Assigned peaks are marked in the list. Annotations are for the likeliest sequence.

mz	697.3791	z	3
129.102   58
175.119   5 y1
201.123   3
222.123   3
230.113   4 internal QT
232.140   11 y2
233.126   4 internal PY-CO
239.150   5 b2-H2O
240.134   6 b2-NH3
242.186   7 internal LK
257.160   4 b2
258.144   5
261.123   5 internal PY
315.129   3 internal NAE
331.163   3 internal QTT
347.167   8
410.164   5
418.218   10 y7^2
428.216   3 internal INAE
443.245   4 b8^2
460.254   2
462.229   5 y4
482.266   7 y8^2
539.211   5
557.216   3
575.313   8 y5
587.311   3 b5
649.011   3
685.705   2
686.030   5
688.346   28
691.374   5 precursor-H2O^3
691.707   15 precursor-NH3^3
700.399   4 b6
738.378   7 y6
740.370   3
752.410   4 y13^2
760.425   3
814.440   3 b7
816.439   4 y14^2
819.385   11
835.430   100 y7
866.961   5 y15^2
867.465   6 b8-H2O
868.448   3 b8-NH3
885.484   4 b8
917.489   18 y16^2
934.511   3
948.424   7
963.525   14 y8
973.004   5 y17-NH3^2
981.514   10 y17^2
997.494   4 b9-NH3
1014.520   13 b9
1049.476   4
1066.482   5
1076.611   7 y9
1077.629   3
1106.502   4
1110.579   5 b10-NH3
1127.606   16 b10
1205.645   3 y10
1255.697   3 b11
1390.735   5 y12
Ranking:
1) KQTTQINAELKPYITEGR, very high, 99%
Mods: none
Molecular formula: C91H152N26O30
Theoretical neutral mass: 2089.1168 Da
Precursor error: -0.6 ppm
Matched intensity: 67%
Organism: Homo sapiens
Observed mass: 2089.115 Da
Order not shown by the fragments: T15-E16

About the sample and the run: The sample derives from Homo sapiens. Spectra were acquired by HCD fragmentation.